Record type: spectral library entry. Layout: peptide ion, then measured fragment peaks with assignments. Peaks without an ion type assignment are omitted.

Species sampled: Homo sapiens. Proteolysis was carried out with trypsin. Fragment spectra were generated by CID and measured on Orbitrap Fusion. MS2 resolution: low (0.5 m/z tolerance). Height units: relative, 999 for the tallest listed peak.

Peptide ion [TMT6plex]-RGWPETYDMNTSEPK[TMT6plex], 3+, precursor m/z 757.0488
376.28   71 [y_1]
473.33   660 [y_2]
474.29   87 [y_2+i]
602.42   84 [y_3]
617.98   999 [b_8²⁺]
689.36   192 [y_4]
690.41   42 [y_4+i]
740.42   289 [b_10²⁺]
790.86   212 [b_11²⁺]
834.44   133 [b_12²⁺]
855.35   39 [b_5]
889.83   97 [b_13-H2O²⁺]
899.14   718 [b_13²⁺]
904.52   82 [y_6]
947.40   40 [b_14²⁺]
1035.49   274 [y_7]
Estimated confidence: confident

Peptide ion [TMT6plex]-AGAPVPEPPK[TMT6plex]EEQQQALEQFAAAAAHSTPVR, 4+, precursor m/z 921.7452
429.23   161 [b_3]
559.37   170 [y_5]
625.44   531 [b_5]
626.40   282 [b_5+i]
696.37   400 [y_6]
767.47   454 [y_7]
768.42   142 [y_7+i]
838.48   355 [y_8]
851.51   979 [b_7]
852.50   278 [b_7+i]
895.01   138 [b_13²⁺]
909.50   405 [y_9]
910.53   136 [y_9+i]
945.50   999 [y_24³⁺]
959.06   162 [b_14²⁺]
980.53   499 [y_10]
981.46   229 [y_10+i]
1020.91   235 [y_26³⁺]
1023.35   289 [b_15²⁺]
1042.67   209 [b_26³⁺]
1051.60   360 [y_11]
1052.60   186 [y_11+i]
1058.87   493 [b_16²⁺]
1071.86   151 [b_27³⁺]
1170.90   333 [b_30³⁺ or b_18-H2O²⁺]
1179.79   488 [b_18²⁺]
1198.67   214 [y_12]
1199.74   155 [y_12+i]
1326.74   161 [y_13]
Estimated confidence: confident

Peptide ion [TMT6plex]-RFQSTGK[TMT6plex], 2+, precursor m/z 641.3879
376.28   220 [y_1]
386.19   385 [b_1]
621.51   623 [y_4]
622.67   253 [y_4+i]
632.19   999 [prec-H2O²⁺]
896.58   523 [y_6]
897.53   223 [y_6+i]
Estimated confidence: probable